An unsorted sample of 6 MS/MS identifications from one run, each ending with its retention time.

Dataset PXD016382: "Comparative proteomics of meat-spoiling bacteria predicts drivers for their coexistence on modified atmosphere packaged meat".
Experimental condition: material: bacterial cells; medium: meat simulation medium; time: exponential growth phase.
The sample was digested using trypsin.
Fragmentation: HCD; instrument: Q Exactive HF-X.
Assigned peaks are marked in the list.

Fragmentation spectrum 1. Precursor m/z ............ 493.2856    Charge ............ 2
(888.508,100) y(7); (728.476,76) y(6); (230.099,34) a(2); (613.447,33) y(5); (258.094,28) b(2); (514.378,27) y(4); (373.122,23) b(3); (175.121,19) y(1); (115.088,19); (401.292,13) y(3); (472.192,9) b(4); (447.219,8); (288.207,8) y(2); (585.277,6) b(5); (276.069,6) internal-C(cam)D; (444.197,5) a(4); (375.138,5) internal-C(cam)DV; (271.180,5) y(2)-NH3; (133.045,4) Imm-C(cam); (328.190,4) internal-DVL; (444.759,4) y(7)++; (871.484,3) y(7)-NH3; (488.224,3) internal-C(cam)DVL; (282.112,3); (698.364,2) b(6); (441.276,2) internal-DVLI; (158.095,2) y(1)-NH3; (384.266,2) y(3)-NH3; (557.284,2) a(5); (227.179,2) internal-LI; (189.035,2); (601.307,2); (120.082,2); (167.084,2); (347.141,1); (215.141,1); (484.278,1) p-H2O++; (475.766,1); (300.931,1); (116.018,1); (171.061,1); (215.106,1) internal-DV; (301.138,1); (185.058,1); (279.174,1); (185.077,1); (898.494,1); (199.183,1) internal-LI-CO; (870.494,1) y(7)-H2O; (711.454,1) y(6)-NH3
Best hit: PC(cam)DVLIIR
ID confidence: 99%
Recorded at 56.1 min

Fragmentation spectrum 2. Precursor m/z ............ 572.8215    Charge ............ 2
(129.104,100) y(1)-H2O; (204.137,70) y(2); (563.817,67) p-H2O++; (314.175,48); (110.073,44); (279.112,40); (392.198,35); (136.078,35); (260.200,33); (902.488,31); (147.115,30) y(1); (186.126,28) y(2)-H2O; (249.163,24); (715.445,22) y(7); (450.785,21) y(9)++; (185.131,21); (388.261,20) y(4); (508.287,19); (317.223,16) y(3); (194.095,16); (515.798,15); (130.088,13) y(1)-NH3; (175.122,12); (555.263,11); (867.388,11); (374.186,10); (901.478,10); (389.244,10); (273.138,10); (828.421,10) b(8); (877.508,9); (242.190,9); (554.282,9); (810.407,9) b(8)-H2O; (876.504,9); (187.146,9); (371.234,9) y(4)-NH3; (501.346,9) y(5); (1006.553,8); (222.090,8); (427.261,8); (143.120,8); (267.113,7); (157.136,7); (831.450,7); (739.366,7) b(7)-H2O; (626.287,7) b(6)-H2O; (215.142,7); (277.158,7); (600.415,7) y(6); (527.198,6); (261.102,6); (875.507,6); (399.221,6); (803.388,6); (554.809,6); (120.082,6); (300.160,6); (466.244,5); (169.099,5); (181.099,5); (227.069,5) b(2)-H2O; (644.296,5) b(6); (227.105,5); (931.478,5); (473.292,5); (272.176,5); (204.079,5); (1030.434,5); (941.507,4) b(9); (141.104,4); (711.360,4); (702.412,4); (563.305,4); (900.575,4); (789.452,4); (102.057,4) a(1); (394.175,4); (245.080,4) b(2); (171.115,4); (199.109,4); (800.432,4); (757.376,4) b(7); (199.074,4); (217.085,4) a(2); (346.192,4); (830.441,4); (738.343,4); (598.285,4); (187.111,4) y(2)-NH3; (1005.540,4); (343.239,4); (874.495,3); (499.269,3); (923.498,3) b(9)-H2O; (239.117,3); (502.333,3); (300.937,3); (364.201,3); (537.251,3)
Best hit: EN(deam)GKDVIAIGK
ID confidence: 98%
Recorded at 34.8 min

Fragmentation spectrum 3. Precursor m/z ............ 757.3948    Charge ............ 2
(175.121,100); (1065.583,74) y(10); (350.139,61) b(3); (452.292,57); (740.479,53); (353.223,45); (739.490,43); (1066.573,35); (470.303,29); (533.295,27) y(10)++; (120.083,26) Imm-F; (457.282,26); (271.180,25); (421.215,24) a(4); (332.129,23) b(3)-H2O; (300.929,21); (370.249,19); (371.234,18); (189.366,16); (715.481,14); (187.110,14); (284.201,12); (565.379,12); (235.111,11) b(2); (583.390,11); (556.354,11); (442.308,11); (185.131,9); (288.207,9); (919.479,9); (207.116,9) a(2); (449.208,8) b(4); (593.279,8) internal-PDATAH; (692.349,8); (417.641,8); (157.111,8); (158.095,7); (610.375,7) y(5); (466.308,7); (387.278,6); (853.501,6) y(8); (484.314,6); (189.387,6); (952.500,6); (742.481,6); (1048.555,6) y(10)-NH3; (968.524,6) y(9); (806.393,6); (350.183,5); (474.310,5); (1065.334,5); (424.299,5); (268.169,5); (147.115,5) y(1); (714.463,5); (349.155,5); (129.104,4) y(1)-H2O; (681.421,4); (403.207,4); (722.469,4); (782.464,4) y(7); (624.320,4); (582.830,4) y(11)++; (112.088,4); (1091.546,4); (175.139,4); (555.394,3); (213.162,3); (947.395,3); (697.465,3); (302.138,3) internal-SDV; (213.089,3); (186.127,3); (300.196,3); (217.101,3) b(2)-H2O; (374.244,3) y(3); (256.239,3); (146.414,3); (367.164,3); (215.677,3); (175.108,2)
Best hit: FSDVPDATAHVNLK
ID confidence: 99%
Recorded at 43.6 min

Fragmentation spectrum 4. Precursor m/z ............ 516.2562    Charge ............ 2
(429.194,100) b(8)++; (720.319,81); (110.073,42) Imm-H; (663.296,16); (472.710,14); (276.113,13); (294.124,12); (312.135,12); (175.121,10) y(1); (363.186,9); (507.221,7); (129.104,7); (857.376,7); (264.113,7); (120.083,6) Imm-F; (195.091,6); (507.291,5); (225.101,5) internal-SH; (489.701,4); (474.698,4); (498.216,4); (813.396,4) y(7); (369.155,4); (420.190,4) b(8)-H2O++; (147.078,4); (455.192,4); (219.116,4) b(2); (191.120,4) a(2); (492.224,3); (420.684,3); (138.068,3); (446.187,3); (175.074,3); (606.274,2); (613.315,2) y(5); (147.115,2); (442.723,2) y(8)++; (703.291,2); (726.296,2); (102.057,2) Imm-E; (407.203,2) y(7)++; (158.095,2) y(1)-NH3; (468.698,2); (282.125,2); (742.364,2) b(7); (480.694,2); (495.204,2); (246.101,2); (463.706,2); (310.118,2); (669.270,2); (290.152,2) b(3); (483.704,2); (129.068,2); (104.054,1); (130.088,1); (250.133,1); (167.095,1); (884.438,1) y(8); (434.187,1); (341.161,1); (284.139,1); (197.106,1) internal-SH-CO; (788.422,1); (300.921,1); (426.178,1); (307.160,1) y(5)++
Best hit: FAAESHVDR
ID confidence: 95%
Recorded at 24.8 min

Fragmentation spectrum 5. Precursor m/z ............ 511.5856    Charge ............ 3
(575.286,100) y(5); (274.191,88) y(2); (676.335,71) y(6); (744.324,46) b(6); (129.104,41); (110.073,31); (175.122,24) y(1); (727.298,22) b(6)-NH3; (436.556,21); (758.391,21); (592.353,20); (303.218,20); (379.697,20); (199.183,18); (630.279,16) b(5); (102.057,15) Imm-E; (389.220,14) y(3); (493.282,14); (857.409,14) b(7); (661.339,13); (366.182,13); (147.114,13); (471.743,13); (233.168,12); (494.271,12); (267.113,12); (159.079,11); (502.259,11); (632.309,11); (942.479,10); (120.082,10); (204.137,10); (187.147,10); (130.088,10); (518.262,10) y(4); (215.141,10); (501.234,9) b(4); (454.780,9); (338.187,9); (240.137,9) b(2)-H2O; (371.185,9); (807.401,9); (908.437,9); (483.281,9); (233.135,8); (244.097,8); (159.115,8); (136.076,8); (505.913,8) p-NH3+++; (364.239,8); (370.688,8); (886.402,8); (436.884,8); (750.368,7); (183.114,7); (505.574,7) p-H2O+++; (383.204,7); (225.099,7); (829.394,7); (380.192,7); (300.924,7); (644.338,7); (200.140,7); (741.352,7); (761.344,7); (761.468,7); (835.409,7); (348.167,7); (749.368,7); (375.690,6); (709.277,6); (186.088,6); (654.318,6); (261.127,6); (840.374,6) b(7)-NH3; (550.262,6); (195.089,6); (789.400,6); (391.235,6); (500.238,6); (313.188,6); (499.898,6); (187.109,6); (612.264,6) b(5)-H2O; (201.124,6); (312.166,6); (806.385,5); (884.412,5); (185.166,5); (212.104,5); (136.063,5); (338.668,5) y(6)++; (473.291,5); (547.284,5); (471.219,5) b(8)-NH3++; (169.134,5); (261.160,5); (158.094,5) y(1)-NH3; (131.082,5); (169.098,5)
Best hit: KENEENLTGEDVR
ID confidence: 99%
Recorded at 29.1 min

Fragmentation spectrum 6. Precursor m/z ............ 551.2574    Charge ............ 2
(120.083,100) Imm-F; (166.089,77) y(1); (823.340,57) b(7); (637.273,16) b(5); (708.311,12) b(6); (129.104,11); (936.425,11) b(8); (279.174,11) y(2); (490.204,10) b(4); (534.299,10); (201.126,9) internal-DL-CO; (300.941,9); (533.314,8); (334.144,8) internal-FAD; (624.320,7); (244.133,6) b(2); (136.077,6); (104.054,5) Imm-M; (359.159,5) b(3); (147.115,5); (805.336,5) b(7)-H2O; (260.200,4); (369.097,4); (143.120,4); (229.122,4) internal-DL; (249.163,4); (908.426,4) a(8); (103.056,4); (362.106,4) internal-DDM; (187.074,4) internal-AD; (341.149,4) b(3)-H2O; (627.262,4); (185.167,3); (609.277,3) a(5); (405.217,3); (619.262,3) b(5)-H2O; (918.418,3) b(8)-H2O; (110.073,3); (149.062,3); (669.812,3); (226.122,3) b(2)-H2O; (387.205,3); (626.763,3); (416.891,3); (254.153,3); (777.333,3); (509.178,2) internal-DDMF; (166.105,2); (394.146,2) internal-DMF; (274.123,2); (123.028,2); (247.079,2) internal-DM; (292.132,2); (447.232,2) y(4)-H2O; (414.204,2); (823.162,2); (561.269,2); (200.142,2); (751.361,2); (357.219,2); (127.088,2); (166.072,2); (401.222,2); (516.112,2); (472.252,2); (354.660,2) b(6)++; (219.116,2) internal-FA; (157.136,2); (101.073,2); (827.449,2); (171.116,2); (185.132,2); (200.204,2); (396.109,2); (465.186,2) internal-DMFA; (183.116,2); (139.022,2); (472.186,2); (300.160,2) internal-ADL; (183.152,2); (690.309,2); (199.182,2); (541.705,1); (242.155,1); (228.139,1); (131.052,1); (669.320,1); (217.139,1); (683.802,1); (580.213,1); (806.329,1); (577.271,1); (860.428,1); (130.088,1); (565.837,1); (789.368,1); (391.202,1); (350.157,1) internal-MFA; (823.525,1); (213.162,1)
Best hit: KDDMFADLF
ID confidence: 99%
Recorded at 60.9 min